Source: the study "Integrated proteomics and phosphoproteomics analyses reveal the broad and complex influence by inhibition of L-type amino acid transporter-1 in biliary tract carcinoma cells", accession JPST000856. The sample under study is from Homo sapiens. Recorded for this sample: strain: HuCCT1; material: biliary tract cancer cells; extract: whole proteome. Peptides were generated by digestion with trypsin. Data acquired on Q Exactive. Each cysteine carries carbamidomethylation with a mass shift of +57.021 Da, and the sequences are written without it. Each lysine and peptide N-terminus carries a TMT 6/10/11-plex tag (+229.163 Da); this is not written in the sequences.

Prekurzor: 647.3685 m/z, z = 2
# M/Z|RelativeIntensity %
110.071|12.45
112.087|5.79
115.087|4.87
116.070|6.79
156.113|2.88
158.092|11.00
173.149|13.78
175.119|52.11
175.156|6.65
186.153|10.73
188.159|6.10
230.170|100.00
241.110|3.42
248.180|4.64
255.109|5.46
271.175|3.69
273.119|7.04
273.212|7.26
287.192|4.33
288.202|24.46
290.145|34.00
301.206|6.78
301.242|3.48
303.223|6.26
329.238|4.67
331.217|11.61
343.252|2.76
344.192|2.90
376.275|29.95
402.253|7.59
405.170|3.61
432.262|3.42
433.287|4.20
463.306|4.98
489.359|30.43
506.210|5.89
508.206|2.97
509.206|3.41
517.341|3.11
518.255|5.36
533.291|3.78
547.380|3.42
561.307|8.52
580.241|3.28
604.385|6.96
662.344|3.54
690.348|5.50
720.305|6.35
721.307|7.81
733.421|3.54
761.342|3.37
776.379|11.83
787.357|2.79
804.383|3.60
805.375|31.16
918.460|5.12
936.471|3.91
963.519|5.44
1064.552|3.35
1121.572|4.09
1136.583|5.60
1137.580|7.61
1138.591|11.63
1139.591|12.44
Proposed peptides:
- TTEQ[Deamidated]DLK | 0.99
Theoretical neutral mass: 1292.7229 Da; Bonds covered: 6 of 6; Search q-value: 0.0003; Order taken from the database: none
Peak assignments:
- y1, 376.275
- y2, 489.359
- y3, 604.385
- y4, 733.421
- y6, 963.519
- b1, 331.217
- b2, 432.262
- b3, 561.307
- b4, 690.348
- b5, 805.375
- b6, 918.460
- a1, 303.223
- tag ion, 230.170